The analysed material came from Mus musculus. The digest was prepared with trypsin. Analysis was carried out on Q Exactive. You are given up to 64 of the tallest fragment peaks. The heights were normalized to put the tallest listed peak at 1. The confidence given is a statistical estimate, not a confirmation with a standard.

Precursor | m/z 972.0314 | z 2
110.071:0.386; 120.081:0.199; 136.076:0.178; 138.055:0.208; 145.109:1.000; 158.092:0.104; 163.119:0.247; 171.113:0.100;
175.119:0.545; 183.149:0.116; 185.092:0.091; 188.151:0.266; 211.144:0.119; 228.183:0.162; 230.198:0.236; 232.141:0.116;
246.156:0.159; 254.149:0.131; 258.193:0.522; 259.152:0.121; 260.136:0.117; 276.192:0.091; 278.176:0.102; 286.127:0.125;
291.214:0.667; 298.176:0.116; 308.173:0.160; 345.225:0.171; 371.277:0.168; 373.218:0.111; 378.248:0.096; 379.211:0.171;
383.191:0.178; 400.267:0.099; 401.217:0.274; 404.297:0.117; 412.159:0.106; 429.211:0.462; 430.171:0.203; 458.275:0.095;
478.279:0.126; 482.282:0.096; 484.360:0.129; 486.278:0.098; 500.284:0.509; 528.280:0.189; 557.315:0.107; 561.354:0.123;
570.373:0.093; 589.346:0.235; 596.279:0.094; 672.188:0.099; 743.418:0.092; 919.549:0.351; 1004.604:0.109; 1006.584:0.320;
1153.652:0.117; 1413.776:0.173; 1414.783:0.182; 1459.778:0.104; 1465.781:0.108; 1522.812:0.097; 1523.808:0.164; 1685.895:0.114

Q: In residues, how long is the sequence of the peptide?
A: 16 amino acid residues.

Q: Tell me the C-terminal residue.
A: Arginine (R)

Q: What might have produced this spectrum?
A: [+144.1021]-LYGPTNFSPIINHVAR
ID confidence: firm, 99%

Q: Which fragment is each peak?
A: imm. H at 110.071; imm. F at 120.081; imm. Y at 136.076; tag ion at 145.109; y1-NH3 at 158.092; y1 at 175.119; a1 at 230.198; y2 at 246.156; b1 at 258.193; int(SPI) at 298.176; int(HVA) at 308.173; y3 at 345.225; b3 at 478.279; y4 at 482.282; b4-H2O at 557.315; y8 at 919.549; y9 at 1006.584; y10 at 1153.652; y13 at 1465.781; y14 at 1522.812; y14 M+1 at 1523.808; y15 at 1685.895

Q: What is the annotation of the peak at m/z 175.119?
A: m/z 175.119 is identified as y1, representing the last residue (R), charge 1+.

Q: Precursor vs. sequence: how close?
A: That is an error of -3.3 ppm, since the calculated m/z is 972.0346.

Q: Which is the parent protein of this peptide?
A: Copine-3 (Cpne3, Q8BT60), residues 391 to 406.